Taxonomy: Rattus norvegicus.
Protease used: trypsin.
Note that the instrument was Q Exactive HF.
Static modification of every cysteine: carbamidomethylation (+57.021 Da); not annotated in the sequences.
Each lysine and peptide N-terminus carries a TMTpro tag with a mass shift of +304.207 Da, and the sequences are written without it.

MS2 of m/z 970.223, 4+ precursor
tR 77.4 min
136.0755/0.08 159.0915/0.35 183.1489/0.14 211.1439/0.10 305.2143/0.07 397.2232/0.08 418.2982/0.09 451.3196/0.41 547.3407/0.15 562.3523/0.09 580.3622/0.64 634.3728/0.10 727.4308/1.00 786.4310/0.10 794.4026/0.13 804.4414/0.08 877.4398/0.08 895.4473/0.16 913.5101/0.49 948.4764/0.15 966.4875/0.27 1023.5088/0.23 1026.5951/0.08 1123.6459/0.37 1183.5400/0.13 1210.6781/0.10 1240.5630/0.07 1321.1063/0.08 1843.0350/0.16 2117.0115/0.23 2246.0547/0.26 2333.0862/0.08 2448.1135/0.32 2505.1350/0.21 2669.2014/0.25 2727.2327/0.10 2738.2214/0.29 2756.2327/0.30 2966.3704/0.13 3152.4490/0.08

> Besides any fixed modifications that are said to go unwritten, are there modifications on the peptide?
No, none.

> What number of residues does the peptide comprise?
It contains 26 residues.

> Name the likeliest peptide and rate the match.
LESCTAGCGGEEEKESDGYSPLWFEK (99%)

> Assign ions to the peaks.
136.0755,Y immonium
159.0915,W immonium
183.1489,int. PL-CO
211.1439,int. PL
305.2143,intact tag
397.2232,int. PLW
418.2982,b1
451.3196,y1
547.3407,b2
562.3523,y2-H2O
580.3622,y2
634.3728,b3
727.4308,y3
794.4026,b4
877.4398,b5-H2O
895.4473,b5
913.5101,y4
948.4764,b6-H2O
966.4875,b6
1023.5088,b7
1026.5951,y5
1123.6459,y6
1183.5400,b8
1210.6781,y7
1240.5630,b9
2117.0115,b14
2246.0547,b15
2333.0862,b16
2448.1135,b17
2505.1350,b18
2738.2214,b20-NH3

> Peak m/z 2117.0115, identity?
m/z 2117.0115 represents b14, namely the first 14 residues (LESCTAGCGGEEEK), charge 1+.

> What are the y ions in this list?
y1, y2, y3, y4, y5, y6 and y7.

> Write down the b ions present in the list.
b1, b2, b3, b4, b5, b6, b7, b8, b9, b14, b15, b16, b17 and b18.